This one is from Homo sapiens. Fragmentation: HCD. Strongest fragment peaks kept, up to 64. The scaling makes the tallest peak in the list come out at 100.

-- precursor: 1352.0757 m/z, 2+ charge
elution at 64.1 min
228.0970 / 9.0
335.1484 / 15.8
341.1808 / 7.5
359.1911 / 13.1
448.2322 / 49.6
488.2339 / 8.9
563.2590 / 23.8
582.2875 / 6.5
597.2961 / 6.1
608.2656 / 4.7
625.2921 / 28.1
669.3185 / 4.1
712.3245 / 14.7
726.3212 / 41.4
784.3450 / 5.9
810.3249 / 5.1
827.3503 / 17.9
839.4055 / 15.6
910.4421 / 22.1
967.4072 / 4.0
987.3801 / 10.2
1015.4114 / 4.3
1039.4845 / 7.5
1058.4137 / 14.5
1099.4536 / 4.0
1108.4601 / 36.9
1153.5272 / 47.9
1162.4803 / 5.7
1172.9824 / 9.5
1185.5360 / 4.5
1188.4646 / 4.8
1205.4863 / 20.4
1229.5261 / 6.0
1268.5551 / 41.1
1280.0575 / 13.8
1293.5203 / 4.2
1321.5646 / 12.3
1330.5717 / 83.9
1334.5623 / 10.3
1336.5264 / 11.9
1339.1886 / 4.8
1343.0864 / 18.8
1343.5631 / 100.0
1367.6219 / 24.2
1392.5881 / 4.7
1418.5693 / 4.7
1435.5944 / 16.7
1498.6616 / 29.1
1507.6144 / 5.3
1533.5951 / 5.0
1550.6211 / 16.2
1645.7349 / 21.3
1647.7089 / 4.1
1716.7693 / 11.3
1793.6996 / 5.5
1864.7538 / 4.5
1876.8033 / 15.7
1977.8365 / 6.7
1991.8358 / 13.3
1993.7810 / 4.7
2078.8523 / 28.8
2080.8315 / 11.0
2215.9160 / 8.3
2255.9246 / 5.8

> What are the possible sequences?
[Carbamyl]-TTLEHSDC[Carbamidomethyl]AFMVDNEAIYDIC[Carbamidomethyl]R - secure, 99%

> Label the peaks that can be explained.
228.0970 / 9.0 b2-H2O
335.1484 / 15.8 y2
341.1808 / 7.5 b3-H2O
359.1911 / 13.1 b3
448.2322 / 49.6 y3
488.2339 / 8.9 b4
563.2590 / 23.8 y4
582.2875 / 6.5 unknown
597.2961 / 6.1 a5
608.2656 / 4.7 unknown
625.2921 / 28.1 b5
669.3185 / 4.1 unknown
712.3245 / 14.7 b6
726.3212 / 41.4 y5
784.3450 / 5.9 unknown
810.3249 / 5.1 unknown
827.3503 / 17.9 b7
839.4055 / 15.6 y6
910.4421 / 22.1 y7
967.4072 / 4.0 unknown
987.3801 / 10.2 b8
1015.4114 / 4.3 unknown
1039.4845 / 7.5 y8
1058.4137 / 14.5 b9
1099.4536 / 4.0 y18-H2O^2+
1108.4601 / 36.9 y18^2+
1153.5272 / 47.9 y9
1162.4803 / 5.7 unknown
1172.9824 / 9.5 y19^2+
1185.5360 / 4.5 unknown
1188.4646 / 4.8 unknown
1205.4863 / 20.4 b10
1229.5261 / 6.0 y20^2+
1268.5551 / 41.1 y10
1280.0575 / 13.8 y21^2+
1293.5203 / 4.2 unknown
1321.5646 / 12.3 unknown
1330.5717 / 83.9 unknown
1334.5623 / 10.3 unknown
1336.5264 / 11.9 b11
1339.1886 / 4.8 unknown
1343.0864 / 18.8 unknown
1343.5631 / 100.0 precursor-NH3^2+
1367.6219 / 24.2 y11
1392.5881 / 4.7 unknown
1418.5693 / 4.7 unknown
1435.5944 / 16.7 b12
1498.6616 / 29.1 y12
1507.6144 / 5.3 unknown
1533.5951 / 5.0 unknown
1550.6211 / 16.2 b13
1645.7349 / 21.3 y13
1647.7089 / 4.1 unknown
1716.7693 / 11.3 y14
1793.6996 / 5.5 b15
1864.7538 / 4.5 b16
1876.8033 / 15.7 y15
1977.8365 / 6.7 b17
1991.8358 / 13.3 y16
1993.7810 / 4.7 unknown
2078.8523 / 28.8 y17
2080.8315 / 11.0 unknown
2215.9160 / 8.3 y18
2255.9246 / 5.8 b19